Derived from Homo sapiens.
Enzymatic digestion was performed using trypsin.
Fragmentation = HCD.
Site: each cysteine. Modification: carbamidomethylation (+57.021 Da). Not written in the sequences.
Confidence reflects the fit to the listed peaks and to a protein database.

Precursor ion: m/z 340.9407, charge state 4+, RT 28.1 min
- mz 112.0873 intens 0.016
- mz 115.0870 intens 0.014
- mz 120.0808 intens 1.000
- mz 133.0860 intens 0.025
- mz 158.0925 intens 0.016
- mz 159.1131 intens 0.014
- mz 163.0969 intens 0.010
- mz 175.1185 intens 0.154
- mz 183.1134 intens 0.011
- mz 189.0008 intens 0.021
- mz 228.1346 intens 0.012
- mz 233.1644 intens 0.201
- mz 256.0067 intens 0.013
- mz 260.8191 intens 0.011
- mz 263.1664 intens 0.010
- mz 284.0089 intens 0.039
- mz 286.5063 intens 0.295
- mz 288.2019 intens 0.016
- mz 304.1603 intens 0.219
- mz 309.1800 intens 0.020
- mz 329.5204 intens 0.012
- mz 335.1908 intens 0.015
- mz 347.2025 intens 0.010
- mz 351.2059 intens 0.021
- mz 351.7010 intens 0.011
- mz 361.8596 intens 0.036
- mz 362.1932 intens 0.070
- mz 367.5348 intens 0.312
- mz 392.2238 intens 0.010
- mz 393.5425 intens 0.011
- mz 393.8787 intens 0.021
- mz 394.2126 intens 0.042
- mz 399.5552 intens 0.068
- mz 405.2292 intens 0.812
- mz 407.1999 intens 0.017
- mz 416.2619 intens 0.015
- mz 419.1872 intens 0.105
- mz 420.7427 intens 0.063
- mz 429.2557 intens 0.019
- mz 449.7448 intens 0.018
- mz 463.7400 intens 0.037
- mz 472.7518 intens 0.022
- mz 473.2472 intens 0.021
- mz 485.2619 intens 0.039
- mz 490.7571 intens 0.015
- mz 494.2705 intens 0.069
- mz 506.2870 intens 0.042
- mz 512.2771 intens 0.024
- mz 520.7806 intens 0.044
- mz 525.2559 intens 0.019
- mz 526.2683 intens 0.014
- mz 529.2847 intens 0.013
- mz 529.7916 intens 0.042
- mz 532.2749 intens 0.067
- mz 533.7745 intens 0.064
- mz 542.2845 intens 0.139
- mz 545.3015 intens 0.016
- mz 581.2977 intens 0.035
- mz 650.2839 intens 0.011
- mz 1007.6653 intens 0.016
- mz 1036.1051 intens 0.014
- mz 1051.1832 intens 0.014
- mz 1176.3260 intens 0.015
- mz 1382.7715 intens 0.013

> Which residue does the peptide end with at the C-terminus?
Arginine, symbol R.

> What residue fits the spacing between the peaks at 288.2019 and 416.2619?
A residue mass of 128.0586, that of glutamine (Q), matches the observed gap of 128.0600.

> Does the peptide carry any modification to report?
Modifications to report: none.

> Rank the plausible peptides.
FLNERREQIR
Estimated confidence: 99%
Alternatives: none

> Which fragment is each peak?
y_1 = 175.1185 | y_2 = 288.2019 | y_3 = 416.2619 | y_4 = 545.3015 | y_5²⁺ = 351.2059 | y_6²⁺ = 429.2557 | y_6³⁺ = 286.5063 | y_7³⁺ = 329.5204 | y_8³⁺ = 367.5348 | y_9³⁺ = 405.2292 | b_7²⁺ = 473.2472 | y_1-NH3 = 158.0925 | y_6-NH3²⁺ = 420.7427 | y_7-NH3²⁺ = 485.2619 | y_8-NH3²⁺ = 542.2845 | a_2 = 233.1644 | internal-LN = 228.1346 | imm. R-NH3 = 112.0873 | imm. F = 120.0808

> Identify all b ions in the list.
b7.

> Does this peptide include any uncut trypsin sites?
Total missed: 2 (after R5 and R6).